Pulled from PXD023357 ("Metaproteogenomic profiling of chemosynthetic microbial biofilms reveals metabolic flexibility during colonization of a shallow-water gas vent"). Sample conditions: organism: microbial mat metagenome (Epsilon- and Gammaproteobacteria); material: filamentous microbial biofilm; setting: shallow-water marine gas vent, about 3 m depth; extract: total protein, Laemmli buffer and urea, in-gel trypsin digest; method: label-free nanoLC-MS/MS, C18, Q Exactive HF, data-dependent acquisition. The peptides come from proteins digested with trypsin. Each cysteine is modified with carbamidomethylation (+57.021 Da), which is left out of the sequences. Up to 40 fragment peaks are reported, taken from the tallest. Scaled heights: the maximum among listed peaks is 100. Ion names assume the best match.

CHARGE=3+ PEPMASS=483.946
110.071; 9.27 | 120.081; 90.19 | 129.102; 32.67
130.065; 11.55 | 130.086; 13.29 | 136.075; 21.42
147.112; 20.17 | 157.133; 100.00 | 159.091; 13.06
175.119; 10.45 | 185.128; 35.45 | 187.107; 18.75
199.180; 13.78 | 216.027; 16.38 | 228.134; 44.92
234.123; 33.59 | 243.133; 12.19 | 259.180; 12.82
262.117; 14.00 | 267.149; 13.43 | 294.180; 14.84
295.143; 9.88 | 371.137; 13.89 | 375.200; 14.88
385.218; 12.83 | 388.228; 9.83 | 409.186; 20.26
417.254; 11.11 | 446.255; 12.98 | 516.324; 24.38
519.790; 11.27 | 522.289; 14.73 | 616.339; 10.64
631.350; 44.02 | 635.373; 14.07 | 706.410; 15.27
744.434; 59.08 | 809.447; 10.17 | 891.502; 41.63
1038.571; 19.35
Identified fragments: y1 at 147.112; y3 at 417.254; y4 at 516.324; y5 at 631.350; y6 at 744.434; y7 at 891.502; y7^2 at 446.255; y8 at 1038.571; y8^2 at 519.790; b2 at 185.128; y1-H2O at 129.102; y1-NH3 at 130.086; a2 at 157.133; int IN at 228.134; int NF-CO at 234.123; int NF at 262.117; int FF-CO at 267.149; int FF at 295.143; int INF at 375.200; int NFF at 409.186; immonium F at 120.081
Best candidate: ALINFFLDVNRK (almost certain)
Mods: none
Formula: C68H108N18O17
Theoretical neutral mass: 1448.8140 Da
Precursor neutral mass: 1448.816 Da
Stretches of unproven order: A1-L2, I3-N4, N10-R11